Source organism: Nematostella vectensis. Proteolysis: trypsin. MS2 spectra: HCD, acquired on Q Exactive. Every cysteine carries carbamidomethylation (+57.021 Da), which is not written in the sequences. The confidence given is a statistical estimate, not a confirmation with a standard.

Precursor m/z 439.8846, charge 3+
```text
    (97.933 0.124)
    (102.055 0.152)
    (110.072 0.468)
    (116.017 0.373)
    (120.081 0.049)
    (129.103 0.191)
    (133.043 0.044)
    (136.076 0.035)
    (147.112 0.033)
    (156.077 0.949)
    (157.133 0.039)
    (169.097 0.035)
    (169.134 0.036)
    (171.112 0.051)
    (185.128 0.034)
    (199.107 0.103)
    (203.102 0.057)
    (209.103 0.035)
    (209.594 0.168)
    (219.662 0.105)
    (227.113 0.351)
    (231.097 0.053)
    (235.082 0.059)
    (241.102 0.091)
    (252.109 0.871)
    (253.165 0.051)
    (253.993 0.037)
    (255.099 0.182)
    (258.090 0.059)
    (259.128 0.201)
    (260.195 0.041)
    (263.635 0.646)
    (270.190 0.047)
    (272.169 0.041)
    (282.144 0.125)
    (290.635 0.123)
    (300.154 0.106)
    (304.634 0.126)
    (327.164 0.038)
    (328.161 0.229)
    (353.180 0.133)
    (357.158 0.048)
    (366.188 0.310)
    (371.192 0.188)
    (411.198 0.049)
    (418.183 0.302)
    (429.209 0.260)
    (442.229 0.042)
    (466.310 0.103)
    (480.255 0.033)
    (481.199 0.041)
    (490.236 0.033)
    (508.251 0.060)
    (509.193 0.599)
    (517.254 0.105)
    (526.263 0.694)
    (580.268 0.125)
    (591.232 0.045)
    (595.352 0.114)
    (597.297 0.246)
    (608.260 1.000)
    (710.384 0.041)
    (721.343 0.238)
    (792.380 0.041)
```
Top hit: HNPCVLAPTTAH (prob. 99%)
Elemental formula: C56H88N18O17S
Calculated monoisotopic mass: 1316.6296 Da
Precursor mass error: +1.8 ppm
Intensity explained: 72%
Cleavages seen: 9 of 11
Neutral mass: 1316.632 Da
Order taken from the database: H1-N2, P3-C4
Labelled peaks: imm. H 110.072; imm. C(cam) 133.043; y1 156.077; internal LA-CO 157.133; internal AP 169.097; internal PT-CO 171.112; internal LA 185.128; internal PT 199.107; internal TT 203.102; y2-H2O 209.103; y2 227.113; b2-NH3 235.082; b2 252.109; b4++ 255.099; internal PC 258.090; y5++ 263.635; internal PTT-H2O 282.144; internal PTT 300.154; b5++ 304.634; y3 328.161; internal PCV 357.158; internal APTT 371.192; y4-H2O 411.198; y4 429.209; a4 481.199; y5-H2O 508.251; b4 509.193; y5 526.263; a5 580.268; b5-NH3 591.232; y6 597.297; b5 608.260; y7 710.384; b6 721.343; b7 792.380